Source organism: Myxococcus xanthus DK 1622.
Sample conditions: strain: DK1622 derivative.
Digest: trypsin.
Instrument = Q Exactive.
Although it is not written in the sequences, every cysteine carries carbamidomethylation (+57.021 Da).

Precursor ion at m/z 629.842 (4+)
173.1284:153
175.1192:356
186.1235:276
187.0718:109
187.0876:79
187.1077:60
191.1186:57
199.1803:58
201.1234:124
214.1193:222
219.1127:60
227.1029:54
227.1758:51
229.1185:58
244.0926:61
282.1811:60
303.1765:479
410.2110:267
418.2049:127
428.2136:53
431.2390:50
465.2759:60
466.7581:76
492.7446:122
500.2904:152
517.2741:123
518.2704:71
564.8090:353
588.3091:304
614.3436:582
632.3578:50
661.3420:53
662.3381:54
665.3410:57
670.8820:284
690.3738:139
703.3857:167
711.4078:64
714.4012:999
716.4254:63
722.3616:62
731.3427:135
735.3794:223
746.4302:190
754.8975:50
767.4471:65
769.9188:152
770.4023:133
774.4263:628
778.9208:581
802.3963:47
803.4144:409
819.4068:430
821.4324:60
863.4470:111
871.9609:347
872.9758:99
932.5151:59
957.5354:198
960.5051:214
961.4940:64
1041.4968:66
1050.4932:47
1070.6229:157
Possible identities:
1) IYRAQAAWESLVEVLRAEAANR (prob. 0.99)
Calculated monoisotopic mass: 2515.3296 Da | Backbone bonds with an ion: 11 of 21 | Organism: Myxococcus xanthus
Annotated peaks:
- y1, 175.1192
- y4, 431.2390
- y9^2+, 500.2904
- y10^2+, 564.8090
- y11^2+, 614.3436
- y12^2+, 670.8820
- y13^2+, 714.4012
- y14^2+, 778.9208
- y15^2+, 871.9609
- b5, 632.3578
- b6, 703.3857
- b7, 774.4263
- b8, 960.5051
- y14-H2O^2+, 769.9188
- y15-NH3^2+, 863.4470
- a7, 746.4302
- a8, 932.5151
- int. SL-CO, 173.1284
- int. SL, 201.1234
- int. VE, 229.1185